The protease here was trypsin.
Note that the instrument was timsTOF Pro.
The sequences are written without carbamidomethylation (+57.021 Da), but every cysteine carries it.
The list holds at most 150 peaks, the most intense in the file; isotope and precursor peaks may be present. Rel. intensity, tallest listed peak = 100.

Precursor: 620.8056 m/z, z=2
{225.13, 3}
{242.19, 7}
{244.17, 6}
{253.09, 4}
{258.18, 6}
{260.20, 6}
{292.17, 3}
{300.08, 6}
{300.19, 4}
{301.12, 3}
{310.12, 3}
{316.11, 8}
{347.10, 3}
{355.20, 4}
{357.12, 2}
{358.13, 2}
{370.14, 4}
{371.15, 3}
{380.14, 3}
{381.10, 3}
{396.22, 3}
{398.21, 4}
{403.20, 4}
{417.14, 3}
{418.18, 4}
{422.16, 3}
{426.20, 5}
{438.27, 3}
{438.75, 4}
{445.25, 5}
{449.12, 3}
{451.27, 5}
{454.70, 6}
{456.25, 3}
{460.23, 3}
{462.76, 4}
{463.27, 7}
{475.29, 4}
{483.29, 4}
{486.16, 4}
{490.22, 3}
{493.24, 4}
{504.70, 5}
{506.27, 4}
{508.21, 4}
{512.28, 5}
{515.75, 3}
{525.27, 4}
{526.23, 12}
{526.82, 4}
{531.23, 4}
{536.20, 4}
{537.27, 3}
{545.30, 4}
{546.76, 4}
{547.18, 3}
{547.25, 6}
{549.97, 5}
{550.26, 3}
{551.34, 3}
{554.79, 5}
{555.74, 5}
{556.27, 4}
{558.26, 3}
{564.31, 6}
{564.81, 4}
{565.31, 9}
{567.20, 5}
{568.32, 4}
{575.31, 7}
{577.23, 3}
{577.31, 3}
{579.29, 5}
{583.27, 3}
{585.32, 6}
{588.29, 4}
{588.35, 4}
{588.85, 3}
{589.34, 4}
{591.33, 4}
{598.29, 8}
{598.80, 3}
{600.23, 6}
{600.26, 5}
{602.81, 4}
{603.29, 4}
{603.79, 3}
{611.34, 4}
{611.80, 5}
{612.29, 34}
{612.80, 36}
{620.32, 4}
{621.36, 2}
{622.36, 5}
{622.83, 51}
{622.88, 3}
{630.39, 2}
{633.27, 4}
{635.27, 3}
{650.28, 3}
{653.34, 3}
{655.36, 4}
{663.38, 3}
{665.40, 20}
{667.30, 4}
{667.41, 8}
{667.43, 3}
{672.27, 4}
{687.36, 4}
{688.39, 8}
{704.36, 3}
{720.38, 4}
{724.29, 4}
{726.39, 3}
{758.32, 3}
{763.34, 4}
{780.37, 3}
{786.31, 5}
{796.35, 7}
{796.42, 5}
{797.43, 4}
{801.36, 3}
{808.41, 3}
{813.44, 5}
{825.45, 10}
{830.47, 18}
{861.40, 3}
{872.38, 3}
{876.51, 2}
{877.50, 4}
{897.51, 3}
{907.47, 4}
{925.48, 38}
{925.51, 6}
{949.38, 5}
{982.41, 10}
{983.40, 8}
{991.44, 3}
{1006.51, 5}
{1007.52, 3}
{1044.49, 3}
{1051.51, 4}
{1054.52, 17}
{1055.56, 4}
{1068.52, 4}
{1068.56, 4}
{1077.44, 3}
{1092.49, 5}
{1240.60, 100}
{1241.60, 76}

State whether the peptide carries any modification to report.
No.

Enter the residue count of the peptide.
It has 9 residues.

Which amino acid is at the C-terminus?
Lysine, K.

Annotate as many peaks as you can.
m/z 258.18: y2-17
m/z 438.27: y3
m/z 611.80: prec-18(2+)
m/z 612.29: prec-17(2+)
m/z 612.80: prec-17(2+) iso1
m/z 665.40: y5
m/z 786.31: b6-17
m/z 796.42: y6
m/z 797.43: y6 iso1
m/z 907.47: y7-18
m/z 925.48: y7
m/z 949.38: b7-17
m/z 1054.52: y8
m/z 1240.60: prec
m/z 1241.60: prec iso1

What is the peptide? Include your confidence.
#1 WEEMNLYKK - very high, 98%

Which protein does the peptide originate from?
Isoleucine--tRNA ligase (ileS, P0C123), residues 37 to 45.

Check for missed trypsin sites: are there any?
The number of missed sites is 1: after K8.

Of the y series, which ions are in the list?
y3, y5, y6, y7 and y8.